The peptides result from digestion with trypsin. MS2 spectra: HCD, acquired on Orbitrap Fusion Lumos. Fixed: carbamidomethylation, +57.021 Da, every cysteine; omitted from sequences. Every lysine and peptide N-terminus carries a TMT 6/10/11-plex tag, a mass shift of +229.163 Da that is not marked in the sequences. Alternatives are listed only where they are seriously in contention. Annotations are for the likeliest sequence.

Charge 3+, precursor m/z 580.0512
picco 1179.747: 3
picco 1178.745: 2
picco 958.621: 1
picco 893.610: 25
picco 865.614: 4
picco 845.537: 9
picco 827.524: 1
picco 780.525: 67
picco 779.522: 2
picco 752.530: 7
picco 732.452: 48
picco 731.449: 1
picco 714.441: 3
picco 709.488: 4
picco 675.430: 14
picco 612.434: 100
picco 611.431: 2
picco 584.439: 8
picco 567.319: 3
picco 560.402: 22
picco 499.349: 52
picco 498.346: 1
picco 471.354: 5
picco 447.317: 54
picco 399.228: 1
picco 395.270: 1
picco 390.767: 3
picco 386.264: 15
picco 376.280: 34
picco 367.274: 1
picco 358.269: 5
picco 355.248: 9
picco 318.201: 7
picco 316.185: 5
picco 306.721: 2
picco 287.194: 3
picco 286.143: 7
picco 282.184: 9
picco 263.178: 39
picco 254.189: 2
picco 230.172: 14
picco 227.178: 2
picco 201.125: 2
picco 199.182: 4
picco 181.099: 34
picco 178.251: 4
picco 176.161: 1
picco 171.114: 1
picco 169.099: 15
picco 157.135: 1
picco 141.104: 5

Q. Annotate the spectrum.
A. [(141.10, "int PA-CO"), (169.10, "int PA"), (171.11, "int IG"), (199.18, "int LI-CO"), (227.18, "int LI"), (230.17, "cleaved tag"), (282.18, "int IPA"), (286.14, "int IGD"), (287.19, "b(1)"), (358.27, "a(2)"), (376.28, "y(1)"), (386.26, "b(2)"), (395.27, "int LIPA"), (399.23, "int LIGD"), (447.32, "y(2)"), (471.35, "a(3)"), (499.35, "b(3)"), (560.40, "y(3)"), (567.32, "int PALIGD"), (584.44, "a(4)"), (612.43, "b(4)"), (675.43, "y(4)"), (709.49, "b(5)"), (714.44, "y(5)-H2O"), (732.45, "y(5)"), (752.53, "a(6)"), (780.53, "b(6)"), (827.52, "y(6)-H2O"), (845.54, "y(6)"), (865.61, "a(7)"), (893.61, "b(7)"), (958.62, "y(7)"), (1178.75, "b(10)"), (1179.75, "b(10) isotope")]

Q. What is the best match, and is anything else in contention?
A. GVLIPALIGDLAK, 99%

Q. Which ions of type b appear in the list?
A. b1, b2, b3, b4, b5, b6, b7 and b10.

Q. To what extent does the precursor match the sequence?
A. Calc. m/z 580.0463, error +8.5 ppm.

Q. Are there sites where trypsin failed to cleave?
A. Missed cleavages: none.

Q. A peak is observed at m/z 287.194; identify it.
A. The identity of the m/z 287.194 peak is b(1): the first residue (G), charge 1+.